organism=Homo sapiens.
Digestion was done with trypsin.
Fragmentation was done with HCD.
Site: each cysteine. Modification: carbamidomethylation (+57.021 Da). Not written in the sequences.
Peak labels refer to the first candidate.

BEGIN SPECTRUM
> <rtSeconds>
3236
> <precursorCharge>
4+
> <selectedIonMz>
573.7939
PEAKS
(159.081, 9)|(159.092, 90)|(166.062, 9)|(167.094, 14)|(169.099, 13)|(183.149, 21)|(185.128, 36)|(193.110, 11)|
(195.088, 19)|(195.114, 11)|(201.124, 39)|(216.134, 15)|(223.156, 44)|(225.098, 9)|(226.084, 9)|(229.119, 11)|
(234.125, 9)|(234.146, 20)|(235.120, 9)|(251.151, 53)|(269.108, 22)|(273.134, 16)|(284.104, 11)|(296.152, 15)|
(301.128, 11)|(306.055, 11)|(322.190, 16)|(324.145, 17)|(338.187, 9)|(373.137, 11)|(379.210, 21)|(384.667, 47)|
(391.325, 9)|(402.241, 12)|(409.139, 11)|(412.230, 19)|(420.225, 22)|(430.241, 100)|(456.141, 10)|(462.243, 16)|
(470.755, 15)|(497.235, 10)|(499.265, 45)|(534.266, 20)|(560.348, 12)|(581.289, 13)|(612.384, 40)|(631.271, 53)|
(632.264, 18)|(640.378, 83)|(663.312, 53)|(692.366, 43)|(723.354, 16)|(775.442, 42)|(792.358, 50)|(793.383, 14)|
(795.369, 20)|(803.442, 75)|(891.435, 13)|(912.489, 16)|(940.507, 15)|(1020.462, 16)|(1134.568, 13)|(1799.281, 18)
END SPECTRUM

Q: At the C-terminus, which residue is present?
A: Residue: lysine (K).

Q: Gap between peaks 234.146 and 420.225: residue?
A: Between the peaks lies a gap of 186.079, matching tryptophan (W), for which the residue mass is 186.079.

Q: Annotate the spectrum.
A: [(430.24, "b4"), (159.09, "W immonium"), (640.38, "b6"), (803.44, "b7"), (663.31, "y5"), (792.36, "y6"), (499.27, "b9++"), (692.37, "b12-H2O++"), (775.44, "a7"), (612.38, "a6"), (201.12, "internal-EV-CO"), (420.23, "y3"), (534.27, "y4"), (234.15, "y2"), (195.09, "internal-HG"), (412.23, "b4-H2O"), (273.13, "internal-YH-CO"), (1020.46, "y8"), (462.24, "b8-NH3++"), (940.51, "b8"), (216.13, "y2-H2O"), (470.76, "b8++"), (167.09, "internal-HG-CO"), (891.44, "y7"), (373.14, "internal-EEN"), (229.12, "internal-EV"), (301.13, "internal-YH"), (497.24, "y12+++")]

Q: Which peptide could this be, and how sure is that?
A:
1. RATTPLYHGFKEVEENWSK, probability 99%

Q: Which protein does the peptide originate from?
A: E3 ubiquitin-protein ligase UBR4 (UBR4, Q5T4S7), residues 902 to 920.